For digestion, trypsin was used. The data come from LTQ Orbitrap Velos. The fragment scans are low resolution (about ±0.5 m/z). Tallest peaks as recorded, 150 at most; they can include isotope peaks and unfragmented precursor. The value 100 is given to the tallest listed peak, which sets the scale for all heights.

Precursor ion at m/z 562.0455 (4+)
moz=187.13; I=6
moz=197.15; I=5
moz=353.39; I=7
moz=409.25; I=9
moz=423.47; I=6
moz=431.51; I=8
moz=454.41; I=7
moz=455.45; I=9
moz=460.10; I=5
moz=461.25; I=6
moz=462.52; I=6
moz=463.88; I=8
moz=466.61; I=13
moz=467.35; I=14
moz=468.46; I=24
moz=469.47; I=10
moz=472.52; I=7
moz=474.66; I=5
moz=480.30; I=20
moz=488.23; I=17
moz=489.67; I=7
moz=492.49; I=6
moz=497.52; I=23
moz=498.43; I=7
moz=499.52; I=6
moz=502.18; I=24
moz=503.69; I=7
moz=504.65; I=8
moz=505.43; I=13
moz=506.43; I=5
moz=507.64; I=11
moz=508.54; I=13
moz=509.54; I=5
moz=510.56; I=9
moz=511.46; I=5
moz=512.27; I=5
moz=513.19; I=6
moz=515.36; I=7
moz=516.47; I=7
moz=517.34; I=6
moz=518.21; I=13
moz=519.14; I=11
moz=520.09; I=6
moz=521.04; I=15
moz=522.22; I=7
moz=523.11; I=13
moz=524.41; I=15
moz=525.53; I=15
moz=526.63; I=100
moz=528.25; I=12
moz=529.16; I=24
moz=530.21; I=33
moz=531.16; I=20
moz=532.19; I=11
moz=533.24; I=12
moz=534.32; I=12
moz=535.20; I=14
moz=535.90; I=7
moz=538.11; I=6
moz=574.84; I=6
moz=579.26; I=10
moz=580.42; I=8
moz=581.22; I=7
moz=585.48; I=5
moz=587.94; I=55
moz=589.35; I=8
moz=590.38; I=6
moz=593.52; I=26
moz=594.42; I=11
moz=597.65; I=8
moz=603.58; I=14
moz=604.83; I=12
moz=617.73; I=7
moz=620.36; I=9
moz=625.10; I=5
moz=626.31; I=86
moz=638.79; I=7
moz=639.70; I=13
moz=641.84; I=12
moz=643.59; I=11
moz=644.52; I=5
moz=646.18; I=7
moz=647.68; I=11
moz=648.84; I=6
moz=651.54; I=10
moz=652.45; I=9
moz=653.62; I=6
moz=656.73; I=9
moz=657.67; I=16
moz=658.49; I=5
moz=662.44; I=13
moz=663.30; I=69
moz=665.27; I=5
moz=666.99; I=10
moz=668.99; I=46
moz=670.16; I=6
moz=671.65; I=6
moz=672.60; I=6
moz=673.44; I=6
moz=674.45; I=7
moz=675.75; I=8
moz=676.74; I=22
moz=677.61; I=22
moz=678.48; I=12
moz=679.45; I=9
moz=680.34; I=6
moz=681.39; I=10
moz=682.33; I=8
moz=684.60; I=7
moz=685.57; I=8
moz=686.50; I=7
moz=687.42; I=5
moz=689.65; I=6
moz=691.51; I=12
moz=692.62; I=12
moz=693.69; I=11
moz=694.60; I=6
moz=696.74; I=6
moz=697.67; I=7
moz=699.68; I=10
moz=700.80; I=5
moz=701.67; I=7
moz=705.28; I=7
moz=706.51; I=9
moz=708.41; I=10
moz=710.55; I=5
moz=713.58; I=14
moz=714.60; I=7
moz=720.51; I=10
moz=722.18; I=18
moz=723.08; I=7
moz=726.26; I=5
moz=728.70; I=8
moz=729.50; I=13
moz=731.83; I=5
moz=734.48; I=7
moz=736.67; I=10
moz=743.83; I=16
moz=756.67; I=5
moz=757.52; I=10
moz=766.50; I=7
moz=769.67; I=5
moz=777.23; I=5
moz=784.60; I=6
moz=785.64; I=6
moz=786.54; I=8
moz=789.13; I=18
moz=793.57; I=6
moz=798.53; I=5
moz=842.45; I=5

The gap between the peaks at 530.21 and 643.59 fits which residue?
That is a gap of 113.38, so it matches leucine or isoleucine (L/I) (residue mass 113.08).

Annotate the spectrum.
530.21 y4; 643.59 y5 +L; 842.45 y7 +QA; 593.52 y10²⁺ +KSQ; 789.13 y13²⁺ +DM(ox)E; 526.63 y13³⁺; 587.94 y15³⁺ +AI; 626.31 y16³⁺ +D; 668.99 y17³⁺ +Q; 644.52 y5 13C

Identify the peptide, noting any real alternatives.
QIQDAIDM(ox)EKSQQALVQKR, firm, 99%